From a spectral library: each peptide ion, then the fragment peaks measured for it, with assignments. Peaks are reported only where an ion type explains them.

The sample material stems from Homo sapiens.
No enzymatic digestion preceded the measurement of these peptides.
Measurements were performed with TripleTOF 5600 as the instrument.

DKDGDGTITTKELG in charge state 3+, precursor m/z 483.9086
416.1830 226 b4
446.2650 396 y4
452.2050 250 b9++
477.9000 253 precursor-H2O+++
547.3090 999 y5
631.2890 670 b12++
648.3560 832 y6
671.2670 702 b7-H2O
689.2790 923 b7
743.4300 199 y7-H2O
761.4240 571 y7
784.3460 309 b8-H2O
802.3520 316 b8
1132.5500 246 b11
1243.5760 520 b12-H2O
1261.5959 524 b12
1374.6851 290 b13
Posterior probability: 99%

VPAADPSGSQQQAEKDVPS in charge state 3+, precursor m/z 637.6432
101.0740 81 imm Q
169.1350 59 a2
185.0890 52 y2-H2O
197.1310 102 b2
203.1030 999 y2
343.1960 61 internal KDV
373.1790 45 y7++
444.2040 49 internal AEKD
454.2300 308 b5
472.2460 51 internal EKDV
674.3330 69 y6
695.3380 71 b8
764.3670 56 b9-H2O
782.3640 86 b9
910.4230 53 b10
1038.4910 51 b11
1166.5439 49 b12
1237.6169 52 b13
1255.5880 76 y12-H2O
1609.7371 327 b16
1690.8051 99 b17-H2O
1708.8180 481 b17
Posterior probability: 99%